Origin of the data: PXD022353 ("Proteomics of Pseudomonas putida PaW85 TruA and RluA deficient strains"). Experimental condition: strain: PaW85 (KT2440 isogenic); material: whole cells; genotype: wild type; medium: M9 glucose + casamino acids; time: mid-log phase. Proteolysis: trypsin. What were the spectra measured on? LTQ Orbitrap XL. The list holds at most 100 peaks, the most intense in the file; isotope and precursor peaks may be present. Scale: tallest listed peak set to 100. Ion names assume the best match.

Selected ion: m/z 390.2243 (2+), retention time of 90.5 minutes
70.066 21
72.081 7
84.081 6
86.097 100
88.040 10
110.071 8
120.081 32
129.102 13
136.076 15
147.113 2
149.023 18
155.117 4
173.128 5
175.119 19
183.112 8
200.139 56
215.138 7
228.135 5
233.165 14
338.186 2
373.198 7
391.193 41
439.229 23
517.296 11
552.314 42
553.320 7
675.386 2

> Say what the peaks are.
immonium L/I (86.097), a3 (200.139), y4 (552.314), y3 (439.229), y1 (175.119), immonium Y (136.076), y4 M+1 (553.320), immonium V (72.081), LT internal (215.138), b3 (228.135), y2 (338.186)

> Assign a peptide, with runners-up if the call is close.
{"GAVLTYR": 0.95}

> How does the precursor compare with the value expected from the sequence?
The m/z calculates to 390.2241, so the error is +0.4 ppm.

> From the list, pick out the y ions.
y1, y2, y3 and y4.